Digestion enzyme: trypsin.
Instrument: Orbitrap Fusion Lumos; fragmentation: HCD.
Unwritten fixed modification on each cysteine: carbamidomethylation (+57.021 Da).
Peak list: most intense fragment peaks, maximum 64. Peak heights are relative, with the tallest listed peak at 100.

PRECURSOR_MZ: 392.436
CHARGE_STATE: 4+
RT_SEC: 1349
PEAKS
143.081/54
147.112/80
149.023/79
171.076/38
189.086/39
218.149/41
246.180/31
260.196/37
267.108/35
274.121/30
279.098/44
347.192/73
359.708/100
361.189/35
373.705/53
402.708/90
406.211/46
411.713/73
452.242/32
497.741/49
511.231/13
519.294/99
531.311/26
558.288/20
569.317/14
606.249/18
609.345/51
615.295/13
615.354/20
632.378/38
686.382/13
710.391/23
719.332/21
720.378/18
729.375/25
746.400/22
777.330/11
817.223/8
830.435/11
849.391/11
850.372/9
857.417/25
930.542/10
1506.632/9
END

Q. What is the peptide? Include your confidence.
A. TDQDIHELMHEAK (secure)

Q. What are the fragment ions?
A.
147.11	y1
347.19	y3
497.74	y8^2
218.15	y2
189.09	a2
857.42	y7
511.23	int(HELM)
615.30	y5

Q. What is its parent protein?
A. Thiamin pyrophosphokinase, catalytic domain protein (MSMEG_3748, A0QYQ8), residues 128 to 140.

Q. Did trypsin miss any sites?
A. Zero missed sites.

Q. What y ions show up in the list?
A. y1, y2, y3, y5, y7 and y8.

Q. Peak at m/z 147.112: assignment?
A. m/z: 147.112 | Ion: y1 | Description: the last residue (K), charge 1+